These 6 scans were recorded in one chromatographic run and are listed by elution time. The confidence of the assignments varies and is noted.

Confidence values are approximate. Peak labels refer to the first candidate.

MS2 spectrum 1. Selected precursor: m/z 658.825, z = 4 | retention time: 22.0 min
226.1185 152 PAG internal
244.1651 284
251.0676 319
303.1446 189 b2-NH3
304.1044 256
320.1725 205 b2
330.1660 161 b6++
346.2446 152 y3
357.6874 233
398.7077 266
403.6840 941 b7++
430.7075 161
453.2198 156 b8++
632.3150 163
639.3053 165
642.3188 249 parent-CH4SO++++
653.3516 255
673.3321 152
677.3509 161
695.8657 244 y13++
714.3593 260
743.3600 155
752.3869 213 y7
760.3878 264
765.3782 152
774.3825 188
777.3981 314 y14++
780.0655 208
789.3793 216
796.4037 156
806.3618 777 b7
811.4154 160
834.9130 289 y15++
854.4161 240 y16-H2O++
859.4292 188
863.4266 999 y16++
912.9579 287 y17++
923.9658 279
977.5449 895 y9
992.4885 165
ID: YRPAGNM(ox)VGDYAENVPKGSFDKAK picked at isotope +2, probability 0.85

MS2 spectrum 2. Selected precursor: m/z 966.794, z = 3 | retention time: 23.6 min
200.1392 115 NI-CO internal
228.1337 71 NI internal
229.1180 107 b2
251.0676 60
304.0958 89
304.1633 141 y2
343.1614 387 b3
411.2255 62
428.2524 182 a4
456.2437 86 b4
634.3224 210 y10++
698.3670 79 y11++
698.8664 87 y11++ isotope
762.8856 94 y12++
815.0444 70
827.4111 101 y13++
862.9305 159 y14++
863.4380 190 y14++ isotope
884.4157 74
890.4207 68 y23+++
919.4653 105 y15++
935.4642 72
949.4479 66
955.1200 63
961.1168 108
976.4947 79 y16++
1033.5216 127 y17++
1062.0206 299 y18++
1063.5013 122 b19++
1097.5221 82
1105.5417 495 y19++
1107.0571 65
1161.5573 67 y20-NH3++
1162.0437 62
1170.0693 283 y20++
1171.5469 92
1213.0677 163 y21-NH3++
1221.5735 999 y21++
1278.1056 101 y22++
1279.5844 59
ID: LDNICESGNNIAEEKPQNRPEIEER picked at isotope +1, probability 0.90

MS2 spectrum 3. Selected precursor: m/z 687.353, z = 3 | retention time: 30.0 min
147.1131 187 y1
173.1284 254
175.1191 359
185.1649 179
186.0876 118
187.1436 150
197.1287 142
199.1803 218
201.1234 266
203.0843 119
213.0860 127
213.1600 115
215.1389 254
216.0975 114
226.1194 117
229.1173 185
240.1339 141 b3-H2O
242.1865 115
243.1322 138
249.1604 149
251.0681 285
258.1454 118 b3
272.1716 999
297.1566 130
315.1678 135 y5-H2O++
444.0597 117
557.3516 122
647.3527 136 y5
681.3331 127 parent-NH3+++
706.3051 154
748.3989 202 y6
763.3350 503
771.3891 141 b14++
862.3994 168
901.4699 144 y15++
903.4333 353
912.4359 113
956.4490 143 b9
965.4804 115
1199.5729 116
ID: SGLFLHEGDIELTESQRK picked at isotope +1, probability 0.90

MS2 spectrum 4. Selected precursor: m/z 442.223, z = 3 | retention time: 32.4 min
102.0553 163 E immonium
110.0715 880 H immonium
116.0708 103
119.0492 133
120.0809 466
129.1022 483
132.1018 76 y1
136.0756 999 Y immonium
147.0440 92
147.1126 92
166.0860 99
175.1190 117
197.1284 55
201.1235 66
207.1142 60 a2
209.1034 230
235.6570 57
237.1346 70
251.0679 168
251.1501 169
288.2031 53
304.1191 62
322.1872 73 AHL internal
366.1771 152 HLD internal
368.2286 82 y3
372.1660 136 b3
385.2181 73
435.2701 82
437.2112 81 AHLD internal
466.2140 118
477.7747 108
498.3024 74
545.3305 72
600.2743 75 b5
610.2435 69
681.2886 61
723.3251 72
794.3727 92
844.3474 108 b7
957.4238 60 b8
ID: YAHLDEDLHVL, probability 0.70

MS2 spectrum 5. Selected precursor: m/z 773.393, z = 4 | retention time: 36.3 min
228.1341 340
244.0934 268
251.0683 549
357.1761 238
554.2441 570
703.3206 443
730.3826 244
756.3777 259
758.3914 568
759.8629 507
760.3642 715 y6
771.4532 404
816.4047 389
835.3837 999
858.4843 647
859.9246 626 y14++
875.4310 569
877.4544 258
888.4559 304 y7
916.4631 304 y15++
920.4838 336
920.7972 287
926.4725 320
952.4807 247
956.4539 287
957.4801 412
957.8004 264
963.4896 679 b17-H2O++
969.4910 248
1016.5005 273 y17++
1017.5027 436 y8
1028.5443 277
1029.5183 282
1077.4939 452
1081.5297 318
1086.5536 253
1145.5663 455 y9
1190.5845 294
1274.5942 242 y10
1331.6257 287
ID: MAQEIVQKEEALALLM(ox)EQEKQAQEER picked at isotope +2, probability 0.75 or M(ox)AQEIVQKEEALALLMEQEKQAQEER picked at isotope +2, probability 0.10
The peaks do not settle the modification site.

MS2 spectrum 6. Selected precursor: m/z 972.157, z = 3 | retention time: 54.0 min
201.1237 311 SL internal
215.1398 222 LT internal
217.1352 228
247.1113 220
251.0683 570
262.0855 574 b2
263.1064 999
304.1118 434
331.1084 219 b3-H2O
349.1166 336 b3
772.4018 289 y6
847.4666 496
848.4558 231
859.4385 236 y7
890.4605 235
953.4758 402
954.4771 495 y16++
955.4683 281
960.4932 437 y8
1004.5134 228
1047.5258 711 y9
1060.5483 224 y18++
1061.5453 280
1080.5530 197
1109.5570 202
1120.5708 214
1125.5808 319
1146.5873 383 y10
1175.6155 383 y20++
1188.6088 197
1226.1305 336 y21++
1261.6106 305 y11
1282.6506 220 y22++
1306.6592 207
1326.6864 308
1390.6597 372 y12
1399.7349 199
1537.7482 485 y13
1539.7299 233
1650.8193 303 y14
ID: M(ox)NSLTTELVEKLFEDVSTSHEAFLR picked at isotope +2, probability 0.99

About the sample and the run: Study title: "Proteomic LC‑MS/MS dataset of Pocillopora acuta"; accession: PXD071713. The biological source of the sample is Pocillopora acuta. Experimental condition: material: whole larvae (pool of 10); time: planula larva. Protein cleavage by trypsin. The instrument in this experiment was Q Exactive HF; ions were fragmented by HCD.